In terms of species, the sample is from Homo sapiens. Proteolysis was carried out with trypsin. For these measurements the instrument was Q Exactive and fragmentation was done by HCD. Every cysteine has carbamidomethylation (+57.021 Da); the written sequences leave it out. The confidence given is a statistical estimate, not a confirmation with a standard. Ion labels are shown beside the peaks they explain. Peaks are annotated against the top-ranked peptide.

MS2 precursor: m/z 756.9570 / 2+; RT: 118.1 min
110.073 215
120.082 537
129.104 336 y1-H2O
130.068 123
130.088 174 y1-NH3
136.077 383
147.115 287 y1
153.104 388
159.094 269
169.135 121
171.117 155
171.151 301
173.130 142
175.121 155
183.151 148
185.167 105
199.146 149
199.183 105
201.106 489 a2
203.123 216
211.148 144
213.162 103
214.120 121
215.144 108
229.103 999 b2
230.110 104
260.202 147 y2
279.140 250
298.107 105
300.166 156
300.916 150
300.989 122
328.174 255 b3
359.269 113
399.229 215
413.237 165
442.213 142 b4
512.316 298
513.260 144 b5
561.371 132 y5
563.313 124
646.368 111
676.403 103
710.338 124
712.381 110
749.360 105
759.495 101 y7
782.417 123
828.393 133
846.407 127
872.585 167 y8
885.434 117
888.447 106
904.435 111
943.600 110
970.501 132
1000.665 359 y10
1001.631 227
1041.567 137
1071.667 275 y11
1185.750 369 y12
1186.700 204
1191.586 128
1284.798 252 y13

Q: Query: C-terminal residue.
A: Lysine [K].

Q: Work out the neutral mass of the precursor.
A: 1511.899 Da; that is (m/z − 1.00728) times 2.

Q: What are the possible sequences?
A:
#1 PMVNAGAIVVTSLIK (secure, 99%)